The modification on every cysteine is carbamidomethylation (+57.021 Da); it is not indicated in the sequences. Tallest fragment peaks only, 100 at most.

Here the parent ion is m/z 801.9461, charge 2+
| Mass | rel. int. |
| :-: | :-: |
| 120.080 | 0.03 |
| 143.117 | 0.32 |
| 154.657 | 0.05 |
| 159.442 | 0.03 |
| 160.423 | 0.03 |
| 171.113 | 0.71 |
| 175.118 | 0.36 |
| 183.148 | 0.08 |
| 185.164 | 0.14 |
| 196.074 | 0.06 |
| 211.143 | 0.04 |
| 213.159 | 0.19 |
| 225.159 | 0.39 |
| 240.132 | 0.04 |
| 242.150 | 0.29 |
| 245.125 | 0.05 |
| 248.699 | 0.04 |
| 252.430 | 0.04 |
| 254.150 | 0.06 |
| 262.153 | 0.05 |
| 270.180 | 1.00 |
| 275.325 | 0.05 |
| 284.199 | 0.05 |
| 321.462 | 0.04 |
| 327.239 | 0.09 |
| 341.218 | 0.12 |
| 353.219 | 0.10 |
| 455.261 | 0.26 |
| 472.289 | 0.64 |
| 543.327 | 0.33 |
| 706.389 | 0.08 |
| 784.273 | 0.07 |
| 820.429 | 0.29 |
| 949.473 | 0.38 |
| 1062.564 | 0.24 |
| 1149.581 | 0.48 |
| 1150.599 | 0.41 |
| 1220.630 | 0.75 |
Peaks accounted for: {"a2": 143.117, "b2": 171.113, "y1": 175.118, "int. PL-CO": 183.148, "int. LV-CO": 185.164, "int. PL": 211.143, "int. LV": 213.159, "y2-NH3": 245.125, "y2": 262.153, "b3": 270.180, "int. VIA": 284.199, "y4-NH3": 455.261, "y4": 472.289, "y5": 543.327, "y6": 706.389, "y7": 820.429, "y8": 949.473, "y9": 1062.564, "y10": 1149.581, "y11": 1220.630}
Plausible peptides:
1. GLVIASLENYAPLSR	0.99
Modifications: none; Theoretical neutral mass: 1601.8777 Da; Error: -0.0 ppm; Share of listed intensity explained: 77%; Cleavages seen: 12 of 14; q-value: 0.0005; Source protein: Cytochrome b-c1 complex subunit 2, mitochondrial (Uqcrc2, Q9DB77); Residues: 46-60; Organism: Mus musculus; Measured neutral mass: 1601.878 Da; Cleavage: one end was not made by the enzyme

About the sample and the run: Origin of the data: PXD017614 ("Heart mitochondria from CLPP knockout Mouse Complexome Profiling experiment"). The sample comes from Mus musculus. Conditions of this sample: material: heart mitochondria; extract: digitonin, BN-PAGE gel slices. Digestion of the proteins employed trypsin. MS instrument: Q Exactive. Fragment peaks have been charge-reduced to 1+ wherever their charge could be determined.